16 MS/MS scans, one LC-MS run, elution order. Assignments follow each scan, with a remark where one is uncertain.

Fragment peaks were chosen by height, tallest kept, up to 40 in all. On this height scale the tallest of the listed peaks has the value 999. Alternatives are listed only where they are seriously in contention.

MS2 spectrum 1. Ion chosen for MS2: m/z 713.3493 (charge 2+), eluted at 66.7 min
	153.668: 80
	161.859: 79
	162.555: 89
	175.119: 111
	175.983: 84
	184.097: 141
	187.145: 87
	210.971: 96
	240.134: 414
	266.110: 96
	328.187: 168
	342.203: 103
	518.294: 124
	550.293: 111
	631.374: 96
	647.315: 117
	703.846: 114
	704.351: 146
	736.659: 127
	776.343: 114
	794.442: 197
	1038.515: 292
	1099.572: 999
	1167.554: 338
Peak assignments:
| m/z | ion |
|---|---|
| 240.13 | b2-H2O |
| 1167.55 | y9 |
| 1038.52 | y8 |
| 794.44 | y6 |
| 704.35 | precursor-H2O^2+ iso1 |
| 518.29 | y4 |
| 703.85 | precursor-H2O^2+ |
| 175.12 | y1 |
| 631.37 | y5 |
Best candidate: EKEEDYLLETR selected as M+1, confident
Mods: none
Bond coverage: 6 of 10

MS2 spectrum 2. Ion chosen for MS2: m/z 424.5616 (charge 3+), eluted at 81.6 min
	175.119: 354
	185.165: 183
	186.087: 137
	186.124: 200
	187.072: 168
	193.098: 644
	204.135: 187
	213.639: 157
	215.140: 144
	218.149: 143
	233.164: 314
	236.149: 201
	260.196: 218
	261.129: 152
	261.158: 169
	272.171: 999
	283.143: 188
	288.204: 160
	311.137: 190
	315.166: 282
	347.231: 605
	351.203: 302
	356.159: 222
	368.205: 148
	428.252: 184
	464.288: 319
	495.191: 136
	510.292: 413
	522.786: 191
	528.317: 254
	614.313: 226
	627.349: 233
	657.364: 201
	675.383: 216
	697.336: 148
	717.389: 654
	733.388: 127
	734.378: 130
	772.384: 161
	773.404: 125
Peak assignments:
| m/z | ion |
|---|---|
| 347.23 | y3 |
| 510.29 | y4 |
| 315.17 | b3 |
| 614.31 | b6 |
| 260.20 | y2 |
| 657.36 | y5 |
| 186.12 | b2 |
| 428.25 | b4 |
| 772.38 | y6 |
Best candidate: GKEIADFYSLK selected as M+1, confident
Mods: none
Bond coverage: 8 of 10

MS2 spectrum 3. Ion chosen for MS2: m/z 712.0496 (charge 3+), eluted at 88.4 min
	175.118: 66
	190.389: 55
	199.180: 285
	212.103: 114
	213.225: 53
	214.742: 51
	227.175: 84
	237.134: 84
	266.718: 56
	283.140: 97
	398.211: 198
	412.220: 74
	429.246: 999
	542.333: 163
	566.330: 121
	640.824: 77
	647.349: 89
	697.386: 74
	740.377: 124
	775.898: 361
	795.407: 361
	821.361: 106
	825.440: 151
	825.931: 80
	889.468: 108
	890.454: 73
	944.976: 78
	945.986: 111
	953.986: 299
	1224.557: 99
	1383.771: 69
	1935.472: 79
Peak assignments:
| m/z | ion |
|---|---|
| 775.90 | y13^2+ |
| 953.99 | y16^2+ |
| 199.18 | a2 |
| 825.44 | y14^2+ |
| 740.38 | y12^2+ |
| 889.47 | y15^2+ |
| 227.18 | b2 |
| 944.98 | y16-H2O^2+ |
| 175.12 | y1 |
Best candidate: LIEQVATEHDLPERVVER selected as M+1, fairly confident
Mods: none
Bond coverage: 6 of 17

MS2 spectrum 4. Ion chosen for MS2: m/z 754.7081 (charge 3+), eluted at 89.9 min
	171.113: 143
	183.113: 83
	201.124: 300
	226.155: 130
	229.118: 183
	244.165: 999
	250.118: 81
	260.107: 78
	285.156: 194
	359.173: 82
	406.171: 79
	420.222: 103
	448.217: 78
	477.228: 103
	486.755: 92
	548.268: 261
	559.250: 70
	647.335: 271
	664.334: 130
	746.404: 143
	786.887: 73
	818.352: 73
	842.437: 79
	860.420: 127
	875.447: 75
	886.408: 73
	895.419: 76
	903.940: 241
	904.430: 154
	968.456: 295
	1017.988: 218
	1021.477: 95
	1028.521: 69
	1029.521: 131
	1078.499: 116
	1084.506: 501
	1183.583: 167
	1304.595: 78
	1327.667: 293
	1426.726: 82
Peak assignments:
| m/z | ion |
|---|---|
| 244.17 | y2 |
| 1327.67 | y12 |
| 285.16 | b3 |
| 171.11 | b2 |
| 1029.52 | y9 iso1 |
| 664.33 | y12^2+ |
| 226.16 | y2-H2O |
| 420.22 | a4 |
| 359.17 | internal C[Carbamidomethyl]VV |
| 1426.73 | y13 |
| 406.17 | internal NYQ |
| 842.44 | y8 |
| 448.22 | b4 |
| 818.35 | b7-NH3 |
| 559.25 | b5-NH3 |
| 1028.52 | y9 |
Best candidate: VANYQC[Carbamidomethyl]VVPTTWNGSPKDPK selected as M+1, fairly confident
Mods: carbamidomethylation on C6
Bond coverage: 8 of 19

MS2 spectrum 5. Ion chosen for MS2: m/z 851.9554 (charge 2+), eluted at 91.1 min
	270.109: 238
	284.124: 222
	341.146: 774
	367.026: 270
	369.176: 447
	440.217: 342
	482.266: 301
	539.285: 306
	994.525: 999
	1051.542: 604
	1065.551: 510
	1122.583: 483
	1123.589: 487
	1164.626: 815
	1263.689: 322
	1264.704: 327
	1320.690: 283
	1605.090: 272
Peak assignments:
| m/z | ion |
|---|---|
| 994.53 | y10 |
| 1164.63 | y12 |
| 341.15 | b3 |
| 1065.55 | y11 |
| 440.22 | b4 |
| 1263.69 | y13 |
| 539.29 | b5 |
Best candidate: [Carbamidomethyl]-APDVVVAPAASGSLYTK, doubtful; APD[Carbamidomethyl]VVVAPAASGSLYTK, doubtful
Too few site-determining ions to place the modification firmly.

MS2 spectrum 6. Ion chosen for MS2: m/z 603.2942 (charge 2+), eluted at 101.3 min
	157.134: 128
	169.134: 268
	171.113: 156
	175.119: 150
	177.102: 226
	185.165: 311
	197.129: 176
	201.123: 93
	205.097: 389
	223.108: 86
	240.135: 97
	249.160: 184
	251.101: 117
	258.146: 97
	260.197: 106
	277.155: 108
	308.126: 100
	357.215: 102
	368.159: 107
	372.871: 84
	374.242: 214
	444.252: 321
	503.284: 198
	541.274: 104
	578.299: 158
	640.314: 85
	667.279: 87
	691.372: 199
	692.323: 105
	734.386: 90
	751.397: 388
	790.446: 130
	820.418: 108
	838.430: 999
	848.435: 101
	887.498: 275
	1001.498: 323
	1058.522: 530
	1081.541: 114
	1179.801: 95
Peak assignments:
| m/z | ion |
|---|---|
| 838.43 | y7 |
| 1058.52 | y9 |
| 205.10 | b2 |
| 751.40 | y6 |
| 1001.50 | y8 |
| 177.10 | a2 |
| 374.24 | y3 |
| 503.28 | y4 |
| 251.10 | internal YS |
| 820.42 | y7-H2O |
| 368.16 | b3 |
| 260.20 | y2 |
| 357.22 | y3-NH3 |
| 308.13 | internal GYS |
| 223.11 | internal YS-CO |
Best candidate: FGYSFTENLK, confident
Mods: none
Bond coverage: 7 of 9

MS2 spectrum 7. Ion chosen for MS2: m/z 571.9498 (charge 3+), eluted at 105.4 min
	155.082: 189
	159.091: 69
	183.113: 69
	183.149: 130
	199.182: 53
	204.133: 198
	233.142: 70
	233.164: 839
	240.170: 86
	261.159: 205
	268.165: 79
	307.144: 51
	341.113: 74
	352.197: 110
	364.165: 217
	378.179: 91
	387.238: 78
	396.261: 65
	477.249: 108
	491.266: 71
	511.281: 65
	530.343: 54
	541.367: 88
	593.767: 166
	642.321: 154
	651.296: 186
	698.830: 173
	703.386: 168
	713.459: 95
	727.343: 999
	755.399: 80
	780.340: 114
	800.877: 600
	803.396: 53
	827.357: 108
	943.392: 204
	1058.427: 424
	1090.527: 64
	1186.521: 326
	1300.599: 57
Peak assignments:
| m/z | ion |
|---|---|
| 727.34 | y12^2+ |
| 233.16 | a2 |
| 800.88 | y13^2+ |
| 1058.43 | y8 |
| 1186.52 | y9 |
| 364.17 | y3 |
| 261.16 | b2 |
| 943.39 | y7 |
| 204.13 | y2 |
| 155.08 | internal GP |
| 651.30 | y5 |
| 698.83 | y11^2+ |
| 593.77 | y9^2+ |
| 780.34 | y6 |
| 477.25 | y4 |
| 268.17 | internal GPI |
| 396.26 | internal GPIK |
Best candidate: IFGPIKDYEC[Propionamide]LC[Carbamidomethyl]GK, fairly confident
Mods: propionamide on C10 and carbamidomethylation on C12
Bond coverage: 11 of 13

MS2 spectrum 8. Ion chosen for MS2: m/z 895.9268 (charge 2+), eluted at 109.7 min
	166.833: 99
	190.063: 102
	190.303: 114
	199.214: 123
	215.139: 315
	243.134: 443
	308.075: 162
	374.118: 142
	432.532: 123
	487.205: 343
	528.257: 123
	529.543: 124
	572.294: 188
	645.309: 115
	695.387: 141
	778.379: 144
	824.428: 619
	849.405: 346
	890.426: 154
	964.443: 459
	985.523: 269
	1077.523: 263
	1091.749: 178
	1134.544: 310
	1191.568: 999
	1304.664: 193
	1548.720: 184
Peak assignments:
| m/z | ion |
|---|---|
| 1191.57 | y11 |
| 964.44 | y8 |
| 243.13 | b2 |
| 849.41 | y7 |
| 487.21 | b4 |
| 215.14 | a2 |
| 1134.54 | y10 |
| 1077.52 | y9 |
| 1304.66 | y12 |
| 1548.72 | y14 |
| 778.38 | y6 |
| 374.12 | internal EED |
Best candidate: IEEDLGGLDAC[Carbamidomethyl]TNE[Methyl]LK, leaning

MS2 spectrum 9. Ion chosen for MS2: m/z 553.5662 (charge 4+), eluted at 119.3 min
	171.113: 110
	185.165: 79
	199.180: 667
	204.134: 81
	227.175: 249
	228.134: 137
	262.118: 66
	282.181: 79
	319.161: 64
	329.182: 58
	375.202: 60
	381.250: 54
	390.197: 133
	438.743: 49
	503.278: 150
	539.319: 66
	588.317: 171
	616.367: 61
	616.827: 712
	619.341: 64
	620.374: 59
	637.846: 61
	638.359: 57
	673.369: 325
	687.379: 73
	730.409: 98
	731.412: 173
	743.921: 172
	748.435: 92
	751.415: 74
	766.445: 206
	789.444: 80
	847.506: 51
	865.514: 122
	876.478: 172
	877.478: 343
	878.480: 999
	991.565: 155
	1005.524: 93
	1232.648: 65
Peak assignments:
| m/z | ion |
|---|---|
| 616.83 | y12^2+ |
| 877.48 | y8 iso1 |
| 673.37 | y13^2+ |
| 766.45 | b8 |
| 876.48 | y8 |
| 588.32 | y11^2+ |
| 228.13 | internal VAG |
| 865.51 | b9 |
| 1005.52 | y9 |
| 748.44 | b8-H2O |
| 789.44 | y7 |
| 282.18 | internal PLA |
| 751.42 | y15^2+ |
| 539.32 | b5 |
| 1232.65 | y12 |
| 619.34 | y5 |
| 620.37 | b6-H2O |
| 381.25 | internal PLAV |
| 847.51 | b9-H2O |
| 438.74 | y8^2+ |
Best candidate: EKPLAVAGVIGGLESGIKENTK selected as M+1, fairly confident
Mods: none
Bond coverage: 10 of 21

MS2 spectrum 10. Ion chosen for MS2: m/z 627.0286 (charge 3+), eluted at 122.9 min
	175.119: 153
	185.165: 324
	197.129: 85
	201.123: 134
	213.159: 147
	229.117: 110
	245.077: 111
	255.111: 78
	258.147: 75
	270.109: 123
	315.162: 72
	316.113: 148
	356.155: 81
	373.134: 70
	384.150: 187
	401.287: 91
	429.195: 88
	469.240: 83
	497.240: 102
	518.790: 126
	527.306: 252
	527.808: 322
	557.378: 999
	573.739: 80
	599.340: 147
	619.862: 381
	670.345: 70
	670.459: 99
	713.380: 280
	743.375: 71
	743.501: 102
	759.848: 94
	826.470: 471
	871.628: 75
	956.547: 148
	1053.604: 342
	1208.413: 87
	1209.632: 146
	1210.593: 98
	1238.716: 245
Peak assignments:
| m/z | ion |
|---|---|
| 557.38 | y5 |
| 826.47 | b7 |
| 1053.60 | y10 |
| 185.17 | internal VL-CO |
| 527.81 | y10^2+ iso1 |
| 713.38 | b6 |
| 527.31 | y10^2+ |
| 384.15 | internal PGDN |
| 175.12 | y1 |
| 956.55 | y9 |
| 213.16 | internal VL |
| 518.79 | y10-NH3^2+ |
| 270.11 | internal PGD |
| 670.46 | y6 |
| 401.29 | y3 |
| 373.13 | internal D[Carbamidomethyl]EA |
Best candidate: KVLD[Carbamidomethyl]EALPGDNIGVLLR, doubtful; KVLDE[Carbamidomethyl]ALPGDNIGVLLR, doubtful
Too few site-determining ions to place the modification firmly.

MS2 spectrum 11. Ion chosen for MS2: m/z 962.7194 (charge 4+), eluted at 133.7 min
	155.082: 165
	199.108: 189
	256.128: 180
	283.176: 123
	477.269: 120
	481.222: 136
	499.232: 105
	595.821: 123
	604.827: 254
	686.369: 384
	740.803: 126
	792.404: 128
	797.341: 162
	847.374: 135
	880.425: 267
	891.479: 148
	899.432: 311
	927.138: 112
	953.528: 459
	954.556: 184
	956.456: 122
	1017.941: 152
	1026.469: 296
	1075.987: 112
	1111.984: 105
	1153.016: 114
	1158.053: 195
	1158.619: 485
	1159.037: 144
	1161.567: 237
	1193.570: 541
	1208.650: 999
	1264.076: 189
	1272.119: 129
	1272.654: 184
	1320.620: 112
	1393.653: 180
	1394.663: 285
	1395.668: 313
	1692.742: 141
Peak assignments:
| m/z | ion |
|---|---|
| 1208.65 | y12 |
| 953.53 | y9 |
| 686.37 | y6 |
| 1026.47 | b19^2+ |
| 604.83 | y12^2+ |
| 199.11 | internal TP |
| 1264.08 | b24^2+ |
| 256.13 | internal PGT |
| 155.08 | internal PG |
| 797.34 | b13^2+ |
| 1692.74 | b14 |
| 740.80 | b12^2+ |
| 595.82 | y12-H2O^2+ |
| 477.27 | y9^2+ |
| 1153.02 | b22-H2O^2+ |
| 1075.99 | b20^2+ |
| 1320.62 | b25^2+ |
Best candidate: FE[Methyl]GC[Carbamidomethyl]YHGHYDSLLVSAGSGVATFGIPGTPGIPEEIAK, doubtful; FEGC[Carbamidomethyl]YHGHYD[Methyl]SLLVSAGSGVATFGIPGTPGIPEEIAK, doubtful
Too few site-determining ions to place the modification firmly.

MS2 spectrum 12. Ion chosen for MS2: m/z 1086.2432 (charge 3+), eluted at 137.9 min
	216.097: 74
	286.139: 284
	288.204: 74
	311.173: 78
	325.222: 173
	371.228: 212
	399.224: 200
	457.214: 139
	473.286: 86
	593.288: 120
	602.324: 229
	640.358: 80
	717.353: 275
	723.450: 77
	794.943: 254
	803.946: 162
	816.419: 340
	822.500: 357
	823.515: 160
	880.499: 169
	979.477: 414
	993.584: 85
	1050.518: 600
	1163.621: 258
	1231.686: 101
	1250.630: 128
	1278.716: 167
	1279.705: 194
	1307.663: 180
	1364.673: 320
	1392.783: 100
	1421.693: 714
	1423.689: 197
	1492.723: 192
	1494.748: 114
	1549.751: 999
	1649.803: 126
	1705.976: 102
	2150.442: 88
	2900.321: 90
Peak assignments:
| m/z | ion |
|---|---|
| 1549.75 | y17 |
| 1421.69 | y15 |
| 1050.52 | y10 |
| 979.48 | y9 |
| 822.50 | b8 |
| 816.42 | y8 |
| 1364.67 | y14 |
| 286.14 | b3 |
| 717.35 | y7 |
| 1163.62 | y11 |
| 794.94 | b15-H2O^2+ |
| 602.32 | y6 |
| 371.23 | a4 |
| 399.22 | b4 |
| 1492.72 | y16 |
| 1307.66 | y13 |
| 325.22 | internal PVK |
| 1278.72 | b12 |
| 803.95 | b15^2+ |
| 457.21 | internal PMID |
| 1250.63 | y12 |
| 1705.98 | b16 |
| 473.29 | y5 |
| 723.45 | b7 |
| 288.20 | y2 |
| 216.10 | internal NT |
Best candidate: IDGLPVKVPMIDINTVGAGGGSIAYVDEGGALR selected as M+2, confident
Mods: none
Bond coverage: 20 of 32

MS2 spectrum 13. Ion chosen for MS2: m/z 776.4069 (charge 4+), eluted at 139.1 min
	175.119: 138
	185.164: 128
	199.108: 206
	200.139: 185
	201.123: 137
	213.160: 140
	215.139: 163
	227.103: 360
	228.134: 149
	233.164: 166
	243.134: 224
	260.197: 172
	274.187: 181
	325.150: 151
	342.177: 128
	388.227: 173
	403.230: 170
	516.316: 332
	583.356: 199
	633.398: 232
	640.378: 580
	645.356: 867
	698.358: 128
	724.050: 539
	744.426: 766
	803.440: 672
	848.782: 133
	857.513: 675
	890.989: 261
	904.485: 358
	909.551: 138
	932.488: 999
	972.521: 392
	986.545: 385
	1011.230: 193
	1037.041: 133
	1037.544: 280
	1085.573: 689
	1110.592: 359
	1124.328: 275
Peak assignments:
| m/z | ion |
|---|---|
| 932.49 | b8 |
| 1085.57 | y18^2+ |
| 803.44 | b7 |
| 640.38 | b6 |
| 724.05 | y18^3+ |
| 972.52 | y16^2+ |
| 904.49 | a8 |
| 1037.54 | y17^2+ iso1 |
| 890.99 | y15^2+ |
| 633.40 | y5 |
| 583.36 | b5 |
| 260.20 | y2 |
| 909.55 | y7 |
| 1037.04 | y17^2+ |
Best candidate: IREALGYEPEYSLEEGIKDYLPYIIK selected as M+1, fairly confident
Mods: none
Bond coverage: 10 of 25

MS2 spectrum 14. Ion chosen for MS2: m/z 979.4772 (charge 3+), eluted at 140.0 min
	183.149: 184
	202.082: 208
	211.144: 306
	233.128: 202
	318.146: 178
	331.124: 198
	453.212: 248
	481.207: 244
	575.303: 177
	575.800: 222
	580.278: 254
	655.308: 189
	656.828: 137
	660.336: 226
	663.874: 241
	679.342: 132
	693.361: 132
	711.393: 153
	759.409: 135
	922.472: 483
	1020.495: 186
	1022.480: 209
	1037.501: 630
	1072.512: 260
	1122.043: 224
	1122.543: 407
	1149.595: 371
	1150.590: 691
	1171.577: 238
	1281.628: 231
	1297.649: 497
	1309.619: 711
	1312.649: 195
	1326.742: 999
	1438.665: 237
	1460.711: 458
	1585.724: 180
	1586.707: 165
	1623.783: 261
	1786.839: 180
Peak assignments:
| m/z | ion |
|---|---|
| 1150.59 | y9 |
| 1037.50 | y8 |
| 1297.65 | y10 |
| 922.47 | y7 |
| 1460.71 | y11 |
| 1122.54 | y18^2+ iso1 |
| 1149.60 | b11 |
| 211.14 | b2 |
| 1623.78 | y12 |
| 1072.51 | y17^2+ |
| 580.28 | internal PYGYV |
| 481.21 | internal PYGY |
| 1171.58 | y19^2+ |
| 1281.63 | y21^2+ |
| 1122.04 | y18^2+ |
| 575.80 | y9^2+ |
| 1312.65 | b12 |
| 183.15 | a2 |
| 1786.84 | y13 |
| 318.15 | internal PYG |
| 759.41 | y6 |
| 679.34 | internal PYGYVV |
| 693.36 | b6 |
Best candidate: IPYGYVVTANAYYYFLDYNNLRDK selected as M+1, fairly confident
Mods: none
Bond coverage: 13 of 23

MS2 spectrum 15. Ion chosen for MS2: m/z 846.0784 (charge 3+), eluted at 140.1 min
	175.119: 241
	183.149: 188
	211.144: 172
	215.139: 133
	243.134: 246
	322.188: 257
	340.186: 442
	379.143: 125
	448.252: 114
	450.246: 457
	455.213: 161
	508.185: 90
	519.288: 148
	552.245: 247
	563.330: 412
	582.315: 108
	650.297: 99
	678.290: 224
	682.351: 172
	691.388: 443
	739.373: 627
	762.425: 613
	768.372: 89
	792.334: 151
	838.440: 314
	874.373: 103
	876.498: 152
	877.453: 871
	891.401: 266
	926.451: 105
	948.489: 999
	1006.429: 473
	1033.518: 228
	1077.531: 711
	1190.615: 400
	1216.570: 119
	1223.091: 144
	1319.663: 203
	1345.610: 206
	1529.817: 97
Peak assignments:
| m/z | ion |
|---|---|
| 948.49 | y8 |
| 877.45 | y7 |
| 1077.53 | y9 |
| 762.43 | y6 |
| 1006.43 | b9 |
| 450.25 | y3 |
| 691.39 | y5 |
| 340.19 | internal PLE |
| 563.33 | y4 |
| 1190.62 | y10 |
| 891.40 | b8 |
| 322.19 | y2 |
| 243.13 | internal LE |
| 175.12 | y1 |
| 678.29 | b6 |
| 1345.61 | b12 |
| 1319.66 | y11 |
| 183.15 | internal PL-CO |
| 211.14 | internal PL |
| 455.21 | internal DPLE |
| 792.33 | b7 |
| 215.14 | internal LE-CO |
| 379.14 | b3 |
| 1216.57 | b11 |
| 582.32 | internal PLELE |
| 874.37 | b8-NH3 |
| 650.30 | a6 |
| 508.19 | b4 |
Best candidate: FAC[Carbamidomethyl]EGLNVDPLELEADAQIQFR selected as M+1, confident
Mods: carbamidomethylation on C3
Bond coverage: 17 of 21

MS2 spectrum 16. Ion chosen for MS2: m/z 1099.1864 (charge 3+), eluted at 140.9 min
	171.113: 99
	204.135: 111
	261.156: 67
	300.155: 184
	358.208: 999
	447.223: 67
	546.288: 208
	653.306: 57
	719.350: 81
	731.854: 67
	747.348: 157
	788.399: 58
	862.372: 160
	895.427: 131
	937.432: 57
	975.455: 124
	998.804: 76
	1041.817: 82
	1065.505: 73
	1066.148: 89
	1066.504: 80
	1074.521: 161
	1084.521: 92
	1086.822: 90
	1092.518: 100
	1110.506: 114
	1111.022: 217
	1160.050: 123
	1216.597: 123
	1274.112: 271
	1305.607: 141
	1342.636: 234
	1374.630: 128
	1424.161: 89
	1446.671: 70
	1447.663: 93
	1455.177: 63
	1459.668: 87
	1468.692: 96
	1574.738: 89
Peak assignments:
| m/z | ion |
|---|---|
| 358.21 | y4 |
| 1274.11 | y23^2+ |
| 1342.64 | y24^2+ |
| 546.29 | y6 |
| 300.16 | b3 |
| 1074.52 | b9 |
| 862.37 | b7 |
| 747.35 | b6 |
| 1305.61 | y12 |
| 1374.63 | b23^2+ |
| 975.46 | b8 |
| 1216.60 | y22^2+ |
| 1160.05 | y21^2+ |
| 1110.51 | y20^2+ |
| 204.14 | y2 |
| 1092.52 | precursor-H2O^3+ |
| 171.11 | b2 |
| 1468.69 | b25^2+ |
| 1424.16 | y25^2+ |
| 1459.67 | b25-H2O^2+ |
| 1041.82 | y27^3+ |
| 719.35 | a6 |
| 998.80 | y26^3+ |
| 447.22 | b4 |
| 261.16 | y3 |
| 937.43 | y9 |
| 653.31 | y12^2+ |
Best candidate: VAEFYHDLVNC[Carbamidomethyl]IEELGVPRDFEDSTPGGK selected as M+2, confident
Mods: carbamidomethylation on C11
Bond coverage: 14 of 28

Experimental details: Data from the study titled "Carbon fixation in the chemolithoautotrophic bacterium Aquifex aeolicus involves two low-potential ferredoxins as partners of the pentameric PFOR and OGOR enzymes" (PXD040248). In terms of species, the sample is from Aquifex aeolicus. Recorded for this sample: strain: VF5; material: cells; medium: SME mineral medium with H2/CO2 and thiosulfate; time: late exponential phase; extract: soluble fraction. Digestion protease: trypsin. The peptide ions were fragmented by HCD; the mass spectrometer was Q Exactive.